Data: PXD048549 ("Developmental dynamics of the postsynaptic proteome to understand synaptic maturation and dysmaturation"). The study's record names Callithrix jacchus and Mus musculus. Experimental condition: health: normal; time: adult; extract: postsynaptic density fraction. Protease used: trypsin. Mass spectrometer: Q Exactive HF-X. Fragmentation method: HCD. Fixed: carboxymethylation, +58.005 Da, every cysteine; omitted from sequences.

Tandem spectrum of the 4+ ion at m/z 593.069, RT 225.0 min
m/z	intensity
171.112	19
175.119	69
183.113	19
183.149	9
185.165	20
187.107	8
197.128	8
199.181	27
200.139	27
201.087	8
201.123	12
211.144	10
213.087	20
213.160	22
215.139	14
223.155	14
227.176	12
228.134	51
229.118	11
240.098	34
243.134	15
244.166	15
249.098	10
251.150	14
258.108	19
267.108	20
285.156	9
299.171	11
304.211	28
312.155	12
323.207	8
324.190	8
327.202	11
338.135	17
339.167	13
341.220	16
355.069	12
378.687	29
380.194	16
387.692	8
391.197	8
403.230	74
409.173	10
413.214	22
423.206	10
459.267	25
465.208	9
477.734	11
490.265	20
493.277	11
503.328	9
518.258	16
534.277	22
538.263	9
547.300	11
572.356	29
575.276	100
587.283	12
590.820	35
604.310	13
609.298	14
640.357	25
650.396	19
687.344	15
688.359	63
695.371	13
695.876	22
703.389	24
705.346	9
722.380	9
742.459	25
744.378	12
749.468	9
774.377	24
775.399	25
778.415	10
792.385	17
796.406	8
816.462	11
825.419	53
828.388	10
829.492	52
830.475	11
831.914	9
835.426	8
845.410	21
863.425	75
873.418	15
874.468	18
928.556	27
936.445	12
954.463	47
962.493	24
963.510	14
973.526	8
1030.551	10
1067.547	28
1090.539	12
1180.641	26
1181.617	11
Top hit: KFDVNTSAVQVLIEHIGN(+0.98)LDR 99%
Formula: C104H169N29O34 | Calculated mass: 2368.2387 Da | Backbone bonds with an ion: 16 of 20 | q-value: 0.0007 | Precursor neutral mass: 2368.247 Da | Order taken from the database: K1-D3, T6-S7, L19-D20
Peak annotations:
m/z 175.119: y1
m/z 403.230: y3
m/z 518.258: y4
m/z 575.276: y5
m/z 688.359: y6
m/z 825.419: y7
m/z 413.214: y7^2
m/z 954.463: y8
m/z 477.734: y8^2
m/z 1067.547: y9
m/z 534.277: y9^2
m/z 1180.641: y10
m/z 590.820: y10^2
m/z 640.357: y11^2
m/z 391.197: b3
m/z 490.265: b4
m/z 604.310: b5
m/z 792.385: b7
m/z 863.425: b8
m/z 962.493: b9
m/z 936.445: y8-H2O
m/z 695.371: y12-H2O^2
m/z 695.876: y12-NH3^2
m/z 874.468: y16-H2O^2
m/z 587.283: b5-NH3
m/z 687.344: b6-H2O
m/z 774.377: b7-H2O
m/z 387.692: b7-H2O^2
m/z 845.410: b8-H2O
m/z 423.206: b8-H2O^2
m/z 835.426: a8
m/z 171.112: internal AV
m/z 185.165: internal VL-CO
m/z 199.181: internal LI-CO
m/z 200.139: internal VQ-CO
m/z 201.123: internal N(+0.98)L-CO
m/z 213.160: internal VL
m/z 215.139: internal IE-CO
m/z 223.155: internal HI-CO
m/z 227.176: internal LI
m/z 228.134: internal VQ
m/z 229.118: internal N(+0.98)L
m/z 243.134: internal IE
m/z 249.098: internal EH-H2O
m/z 251.150: internal HI
m/z 267.108: internal EH
m/z 299.171: internal AVQ
m/z 327.202: internal VQV
m/z 341.220: internal QVL
m/z 380.194: internal IEH
m/z 493.277: internal LIEH